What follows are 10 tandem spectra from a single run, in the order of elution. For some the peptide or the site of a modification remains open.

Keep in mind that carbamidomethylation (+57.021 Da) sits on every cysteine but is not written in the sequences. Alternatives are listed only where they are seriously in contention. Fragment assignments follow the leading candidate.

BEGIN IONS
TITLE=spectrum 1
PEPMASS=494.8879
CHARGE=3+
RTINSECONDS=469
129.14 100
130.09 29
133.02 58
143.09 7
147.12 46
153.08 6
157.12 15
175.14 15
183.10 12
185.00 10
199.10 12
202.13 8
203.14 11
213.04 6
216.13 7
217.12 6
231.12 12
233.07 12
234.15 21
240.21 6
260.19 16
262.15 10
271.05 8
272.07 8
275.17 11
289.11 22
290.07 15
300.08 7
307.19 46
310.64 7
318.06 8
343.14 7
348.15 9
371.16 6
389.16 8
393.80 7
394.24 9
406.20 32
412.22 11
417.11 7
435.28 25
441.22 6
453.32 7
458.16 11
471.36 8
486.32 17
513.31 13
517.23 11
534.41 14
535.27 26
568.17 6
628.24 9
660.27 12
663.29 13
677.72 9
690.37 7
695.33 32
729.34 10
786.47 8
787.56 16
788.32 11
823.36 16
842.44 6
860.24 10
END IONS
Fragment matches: none
Peptide: unidentified

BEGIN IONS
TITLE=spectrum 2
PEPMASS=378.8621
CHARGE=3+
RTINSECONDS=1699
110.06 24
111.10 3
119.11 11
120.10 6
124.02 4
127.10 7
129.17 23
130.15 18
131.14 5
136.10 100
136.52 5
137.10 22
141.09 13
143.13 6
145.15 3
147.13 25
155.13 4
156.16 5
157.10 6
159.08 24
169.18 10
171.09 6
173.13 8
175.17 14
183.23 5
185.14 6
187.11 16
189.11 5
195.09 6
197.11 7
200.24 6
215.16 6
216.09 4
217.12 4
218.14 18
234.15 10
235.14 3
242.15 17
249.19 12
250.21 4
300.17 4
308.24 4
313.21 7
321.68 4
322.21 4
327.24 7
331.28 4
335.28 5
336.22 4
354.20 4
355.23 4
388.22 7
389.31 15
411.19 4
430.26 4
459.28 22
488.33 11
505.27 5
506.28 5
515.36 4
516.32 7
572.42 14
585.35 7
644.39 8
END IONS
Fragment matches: none
Peptide: no peptide assigned

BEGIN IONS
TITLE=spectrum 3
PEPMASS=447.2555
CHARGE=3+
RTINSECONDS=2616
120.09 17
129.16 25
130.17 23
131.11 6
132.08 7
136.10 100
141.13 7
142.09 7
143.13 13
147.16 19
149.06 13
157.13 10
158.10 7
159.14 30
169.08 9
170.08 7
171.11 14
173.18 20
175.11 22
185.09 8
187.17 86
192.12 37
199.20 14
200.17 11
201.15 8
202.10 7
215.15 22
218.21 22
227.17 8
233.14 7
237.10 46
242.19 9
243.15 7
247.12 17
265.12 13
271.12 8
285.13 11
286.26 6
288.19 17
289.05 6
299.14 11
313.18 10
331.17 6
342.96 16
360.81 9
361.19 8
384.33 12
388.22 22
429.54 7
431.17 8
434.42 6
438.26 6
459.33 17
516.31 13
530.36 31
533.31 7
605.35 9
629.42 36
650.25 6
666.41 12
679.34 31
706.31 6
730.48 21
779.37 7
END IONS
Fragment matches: none
Peptide: unknown

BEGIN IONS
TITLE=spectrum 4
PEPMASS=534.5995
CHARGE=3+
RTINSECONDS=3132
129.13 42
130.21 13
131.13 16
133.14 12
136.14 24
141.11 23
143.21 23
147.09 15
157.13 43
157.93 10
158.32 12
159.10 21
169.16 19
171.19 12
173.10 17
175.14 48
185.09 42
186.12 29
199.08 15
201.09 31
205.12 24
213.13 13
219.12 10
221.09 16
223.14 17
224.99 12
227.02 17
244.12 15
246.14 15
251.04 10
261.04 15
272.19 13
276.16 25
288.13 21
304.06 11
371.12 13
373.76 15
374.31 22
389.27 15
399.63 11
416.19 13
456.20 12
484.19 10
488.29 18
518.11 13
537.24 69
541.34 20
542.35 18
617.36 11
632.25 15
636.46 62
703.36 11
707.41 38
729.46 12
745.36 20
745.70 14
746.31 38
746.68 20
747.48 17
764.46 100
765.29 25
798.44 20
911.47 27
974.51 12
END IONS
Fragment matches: none
Peptide: unassigned

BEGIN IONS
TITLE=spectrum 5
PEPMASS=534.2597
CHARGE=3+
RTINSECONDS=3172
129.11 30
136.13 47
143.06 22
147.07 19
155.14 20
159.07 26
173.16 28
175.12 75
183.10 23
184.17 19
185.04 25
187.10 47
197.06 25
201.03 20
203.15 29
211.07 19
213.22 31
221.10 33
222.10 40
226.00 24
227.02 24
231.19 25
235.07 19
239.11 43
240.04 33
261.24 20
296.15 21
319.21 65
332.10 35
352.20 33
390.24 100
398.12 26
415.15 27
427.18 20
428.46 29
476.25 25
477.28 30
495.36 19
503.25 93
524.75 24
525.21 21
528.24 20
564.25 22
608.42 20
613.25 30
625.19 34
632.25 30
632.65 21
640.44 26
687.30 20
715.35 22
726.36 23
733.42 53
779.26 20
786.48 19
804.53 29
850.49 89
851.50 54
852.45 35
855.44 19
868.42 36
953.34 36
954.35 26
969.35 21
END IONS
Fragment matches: y1 +R = 175.12, y3 +GS = 319.21, y4 +A = 390.24, y5 +L = 503.25, y6 +E = 632.25, y7 +T = 733.42, y8 +A = 804.53, b2 +ME = 261.24, b3 +H = 398.12, b5 +IN = 625.19, b6 +T = 726.36, b8 +AA = 868.42, y7-18 = 715.35, b9-18^2 = 476.25, parent-18^3 = 528.24
Peptide: MEHINTAATELAGSR, secure
Elemental formula: C65H109N21O24S
Mass error: -6.4 ppm
Share of listed intensity explained: 32%
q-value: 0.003
Species: Prymnesium parvum

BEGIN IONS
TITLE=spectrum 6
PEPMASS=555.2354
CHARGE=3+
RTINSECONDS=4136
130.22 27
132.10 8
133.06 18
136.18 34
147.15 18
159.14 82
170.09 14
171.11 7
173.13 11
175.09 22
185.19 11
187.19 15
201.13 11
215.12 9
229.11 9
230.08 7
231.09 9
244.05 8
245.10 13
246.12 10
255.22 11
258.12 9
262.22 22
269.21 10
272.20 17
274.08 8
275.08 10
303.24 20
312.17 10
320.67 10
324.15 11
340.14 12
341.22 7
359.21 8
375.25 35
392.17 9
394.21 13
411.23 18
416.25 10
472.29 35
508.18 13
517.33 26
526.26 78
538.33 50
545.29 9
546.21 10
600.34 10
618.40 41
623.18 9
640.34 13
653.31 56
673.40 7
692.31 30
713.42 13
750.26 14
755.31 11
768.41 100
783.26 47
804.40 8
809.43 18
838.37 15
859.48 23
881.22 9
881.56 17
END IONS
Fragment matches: none
Peptide: no reliable match

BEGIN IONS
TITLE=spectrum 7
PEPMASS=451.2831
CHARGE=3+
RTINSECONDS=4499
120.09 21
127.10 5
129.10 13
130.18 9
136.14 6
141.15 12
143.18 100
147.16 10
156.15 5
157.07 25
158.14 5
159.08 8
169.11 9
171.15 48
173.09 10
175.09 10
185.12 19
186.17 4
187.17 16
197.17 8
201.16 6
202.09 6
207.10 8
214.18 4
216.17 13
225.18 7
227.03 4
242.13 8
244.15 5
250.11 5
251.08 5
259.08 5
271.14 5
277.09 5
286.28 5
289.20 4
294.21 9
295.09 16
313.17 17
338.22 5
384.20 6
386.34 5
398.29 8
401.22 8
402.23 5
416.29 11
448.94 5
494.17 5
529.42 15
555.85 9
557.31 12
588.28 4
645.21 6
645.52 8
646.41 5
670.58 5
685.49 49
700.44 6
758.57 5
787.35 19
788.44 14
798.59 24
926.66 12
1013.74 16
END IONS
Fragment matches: y1 +K = 147.16, y3^2 +VV = 173.09, y5 +PS = 529.42, y6 +R = 685.49, y7 +L = 798.59, b2 +AL = 185.12, y1-18 = 129.10
Peptide: ALLAAGGLRPSVVK, favoured

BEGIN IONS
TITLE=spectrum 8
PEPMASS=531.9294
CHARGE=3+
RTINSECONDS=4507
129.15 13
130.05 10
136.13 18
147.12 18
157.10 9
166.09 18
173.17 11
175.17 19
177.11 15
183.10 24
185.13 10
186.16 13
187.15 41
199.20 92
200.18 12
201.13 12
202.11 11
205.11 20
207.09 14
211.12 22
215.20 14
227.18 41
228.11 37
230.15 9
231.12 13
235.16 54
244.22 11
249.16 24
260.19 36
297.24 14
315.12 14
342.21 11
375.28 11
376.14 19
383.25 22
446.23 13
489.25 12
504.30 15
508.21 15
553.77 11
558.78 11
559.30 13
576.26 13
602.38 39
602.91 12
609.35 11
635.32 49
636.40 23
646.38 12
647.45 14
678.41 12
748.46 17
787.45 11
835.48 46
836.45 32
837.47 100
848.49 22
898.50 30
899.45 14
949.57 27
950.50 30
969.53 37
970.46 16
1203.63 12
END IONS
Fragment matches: y1 +R = 175.17, y4 +GFE = 508.21, y6 +GL = 678.41, y8 +GY = 898.50, y9 +A = 969.53, y10^2 +H = 553.77, y11 +P = 1203.63, y11^2 = 602.38, b2 +FG = 205.11, y1-18 = 157.10, b2-18 = 187.15, a2 = 177.11, imm Y = 136.13, y8 M+1 = 899.45, y9 M+1 = 970.46
Peptide: FGSVPHAGYGLGFER, secure
Elemental formula: C74H104N20O20
Mass error: -4.5 ppm
Share of listed intensity explained: 22%
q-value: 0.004
Species: Prymnesium parvum

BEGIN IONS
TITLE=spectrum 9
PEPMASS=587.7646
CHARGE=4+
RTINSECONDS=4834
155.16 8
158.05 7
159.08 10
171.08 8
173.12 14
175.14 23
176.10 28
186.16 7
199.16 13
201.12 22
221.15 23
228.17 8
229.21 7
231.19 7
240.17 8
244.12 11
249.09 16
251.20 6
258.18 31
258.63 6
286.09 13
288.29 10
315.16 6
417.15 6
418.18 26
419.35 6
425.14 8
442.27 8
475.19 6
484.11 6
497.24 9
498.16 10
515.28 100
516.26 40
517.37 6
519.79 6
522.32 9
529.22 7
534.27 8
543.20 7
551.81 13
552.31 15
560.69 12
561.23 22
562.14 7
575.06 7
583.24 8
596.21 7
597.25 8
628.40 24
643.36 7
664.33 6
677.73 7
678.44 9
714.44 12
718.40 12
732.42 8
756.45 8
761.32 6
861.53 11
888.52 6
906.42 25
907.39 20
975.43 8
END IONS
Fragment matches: none
Peptide: unidentified

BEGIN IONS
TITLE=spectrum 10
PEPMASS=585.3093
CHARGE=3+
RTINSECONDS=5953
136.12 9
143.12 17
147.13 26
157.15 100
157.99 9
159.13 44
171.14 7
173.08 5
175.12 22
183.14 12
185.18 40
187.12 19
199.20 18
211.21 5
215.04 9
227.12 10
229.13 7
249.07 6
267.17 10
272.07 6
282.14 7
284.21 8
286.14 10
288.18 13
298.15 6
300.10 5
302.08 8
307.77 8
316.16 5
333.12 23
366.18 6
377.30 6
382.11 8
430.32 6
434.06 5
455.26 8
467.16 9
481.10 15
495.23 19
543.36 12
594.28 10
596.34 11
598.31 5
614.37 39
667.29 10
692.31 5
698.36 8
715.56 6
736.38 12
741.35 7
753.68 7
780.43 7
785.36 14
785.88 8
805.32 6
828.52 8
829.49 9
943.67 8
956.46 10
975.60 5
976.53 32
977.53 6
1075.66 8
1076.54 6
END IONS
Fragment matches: y1 +K = 147.13, y2 +W = 333.12, y5 +PAL = 614.37, y5^2 = 307.77, y7 +SQ = 829.49, y8 +F = 976.53, y9 +V = 1075.66, y13^2 = 785.36, b2 +AL = 185.18, b3 +L = 298.15, y2-17 = 316.16, y5-18 = 596.34, a2 = 157.15, imm W = 159.13, y8 M+1 = 977.53, y9 M+1 = 1076.54
Peptide: ALLDEHVFSQPALWK, probable
Elemental formula: C83H124N20O22
Mass error: -7.9 ppm
Share of listed intensity explained: 46%
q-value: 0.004
Species: Prymnesium parvum

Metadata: Source species: Prymnesium parvum. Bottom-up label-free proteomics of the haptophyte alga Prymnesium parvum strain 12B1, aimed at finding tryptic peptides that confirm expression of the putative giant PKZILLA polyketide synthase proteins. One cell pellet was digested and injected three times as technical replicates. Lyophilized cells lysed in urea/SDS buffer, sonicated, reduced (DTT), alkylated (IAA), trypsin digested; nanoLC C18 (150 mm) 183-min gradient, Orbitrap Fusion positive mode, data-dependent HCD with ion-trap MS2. Recorded for this sample: strain: 12B1; material: lyophilized cell pellet; extract: tryptic peptides (urea/SDS lysate). Digestion enzyme: trypsin. Fragment spectra were generated by HCD and measured on Orbitrap Fusion. Fragments were measured at unit resolution, so match them within 0.5 m/z.